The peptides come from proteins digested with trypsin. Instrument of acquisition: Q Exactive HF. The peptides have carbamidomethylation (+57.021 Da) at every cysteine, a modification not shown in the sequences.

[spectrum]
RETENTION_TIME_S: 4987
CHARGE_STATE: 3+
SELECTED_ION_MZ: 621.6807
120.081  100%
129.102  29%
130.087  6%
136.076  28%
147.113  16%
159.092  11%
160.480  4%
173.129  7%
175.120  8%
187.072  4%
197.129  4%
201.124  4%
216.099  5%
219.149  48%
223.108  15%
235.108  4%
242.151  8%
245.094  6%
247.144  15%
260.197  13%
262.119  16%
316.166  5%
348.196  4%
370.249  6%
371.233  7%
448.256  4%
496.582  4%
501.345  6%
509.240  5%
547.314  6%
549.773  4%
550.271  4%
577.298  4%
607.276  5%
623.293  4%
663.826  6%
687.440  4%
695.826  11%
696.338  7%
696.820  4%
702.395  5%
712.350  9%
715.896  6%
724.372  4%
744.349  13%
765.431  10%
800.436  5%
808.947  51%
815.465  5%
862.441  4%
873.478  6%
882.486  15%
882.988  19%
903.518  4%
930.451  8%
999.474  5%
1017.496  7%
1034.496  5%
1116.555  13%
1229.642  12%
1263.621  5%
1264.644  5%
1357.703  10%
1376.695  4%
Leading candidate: VFSVLREESESVLQLK [confident, 99%]
PTMs: none
Formula: C83H139N21O27
Mass error: +2.9 ppm
Backbone bonds with an ion: 10 of 15
Neutral mass: 1862.020 Da
Peak assignments: 120.081 is imm F | 129.102 is y1-H2O | 130.087 is y1-NH3 | 147.113 is y1 | 219.149 is a2 | 235.108 is internal FS | 242.151 is internal LQ | 247.144 is b2 | 260.197 is y2 | 316.166 is b3-H2O | 371.233 is y3-NH3 | 501.345 is y4 | 687.440 is y6 | 715.896 is y12++ | 765.431 is y13++ | 800.436 is y14-NH3++ | 808.947 is y14++ | 873.478 is y15-H2O++ | 882.486 is y15++ | 882.988 is y15++ iso1 | 903.518 is y8 | 1263.621 is b11